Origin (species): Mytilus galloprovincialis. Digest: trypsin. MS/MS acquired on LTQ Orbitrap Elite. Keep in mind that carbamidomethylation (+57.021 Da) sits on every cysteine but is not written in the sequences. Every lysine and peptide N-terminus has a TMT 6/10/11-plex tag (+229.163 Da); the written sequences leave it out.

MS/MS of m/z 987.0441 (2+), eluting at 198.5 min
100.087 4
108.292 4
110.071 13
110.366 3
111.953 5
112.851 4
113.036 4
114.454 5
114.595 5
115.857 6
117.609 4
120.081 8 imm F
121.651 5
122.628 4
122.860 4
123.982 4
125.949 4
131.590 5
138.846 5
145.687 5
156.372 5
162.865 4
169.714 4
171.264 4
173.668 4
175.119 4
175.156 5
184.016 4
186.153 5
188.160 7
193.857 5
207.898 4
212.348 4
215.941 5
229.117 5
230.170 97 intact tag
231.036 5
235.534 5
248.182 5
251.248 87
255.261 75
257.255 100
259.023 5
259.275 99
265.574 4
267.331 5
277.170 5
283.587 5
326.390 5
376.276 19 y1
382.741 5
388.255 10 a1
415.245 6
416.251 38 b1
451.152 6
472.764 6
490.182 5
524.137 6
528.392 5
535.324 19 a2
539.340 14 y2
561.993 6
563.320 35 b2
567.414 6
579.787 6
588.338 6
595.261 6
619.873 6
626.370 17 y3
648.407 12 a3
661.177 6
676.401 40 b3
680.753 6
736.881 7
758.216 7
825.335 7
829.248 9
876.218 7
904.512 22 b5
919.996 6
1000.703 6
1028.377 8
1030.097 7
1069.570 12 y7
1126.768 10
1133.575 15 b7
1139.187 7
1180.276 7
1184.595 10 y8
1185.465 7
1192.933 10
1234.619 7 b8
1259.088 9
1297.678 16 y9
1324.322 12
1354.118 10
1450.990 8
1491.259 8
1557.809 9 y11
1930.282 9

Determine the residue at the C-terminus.
That is lysine (K).

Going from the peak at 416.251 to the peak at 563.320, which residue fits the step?
The difference is 147.069, which corresponds to phenylalanine (F), residue mass 147.068.

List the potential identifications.
WFILDNDTLSYK
ID confidence: 0.99

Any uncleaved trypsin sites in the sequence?
No.

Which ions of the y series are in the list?
y1, y2, y3, y7, y8, y9 and y11.

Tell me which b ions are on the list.
b1, b2, b3, b5, b7 and b8.